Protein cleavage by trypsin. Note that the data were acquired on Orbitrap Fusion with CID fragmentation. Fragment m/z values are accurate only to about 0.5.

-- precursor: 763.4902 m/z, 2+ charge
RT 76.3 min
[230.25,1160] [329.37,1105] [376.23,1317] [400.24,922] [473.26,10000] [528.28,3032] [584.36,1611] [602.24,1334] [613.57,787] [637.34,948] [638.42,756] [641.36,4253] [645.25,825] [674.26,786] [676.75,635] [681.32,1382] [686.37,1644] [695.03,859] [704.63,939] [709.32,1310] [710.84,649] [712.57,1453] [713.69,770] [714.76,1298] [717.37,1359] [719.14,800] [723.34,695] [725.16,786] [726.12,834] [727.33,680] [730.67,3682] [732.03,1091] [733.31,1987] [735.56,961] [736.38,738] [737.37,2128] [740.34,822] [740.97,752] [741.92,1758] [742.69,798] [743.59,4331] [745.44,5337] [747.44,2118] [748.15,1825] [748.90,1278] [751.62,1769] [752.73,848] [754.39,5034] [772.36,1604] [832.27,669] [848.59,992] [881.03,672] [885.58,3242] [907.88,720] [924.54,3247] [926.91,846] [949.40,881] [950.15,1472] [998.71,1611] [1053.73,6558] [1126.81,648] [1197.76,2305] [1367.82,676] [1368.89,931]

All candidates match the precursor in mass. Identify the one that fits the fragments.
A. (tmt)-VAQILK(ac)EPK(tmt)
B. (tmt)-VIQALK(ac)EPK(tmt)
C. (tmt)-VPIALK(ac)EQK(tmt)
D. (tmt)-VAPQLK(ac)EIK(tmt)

Final answer: A, (tmt)-VAQILK(ac)EPK(tmt).

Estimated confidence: high
Peak identities:
m/z 376.23: y1+
m/z 473.26: y2+
m/z 602.24: y3+
m/z 772.36: y4+
m/z 885.58: y5+
m/z 998.71: y6+
m/z 1126.81: y7+
m/z 1197.76: y8+
m/z 329.37: b1+
m/z 400.24: b2+
m/z 528.28: b3+
m/z 641.36: b4+
m/z 924.54: b6+
m/z 1053.73: b7+
m/z 584.36: y3-H2O+
m/z 737.37: b5-NH3+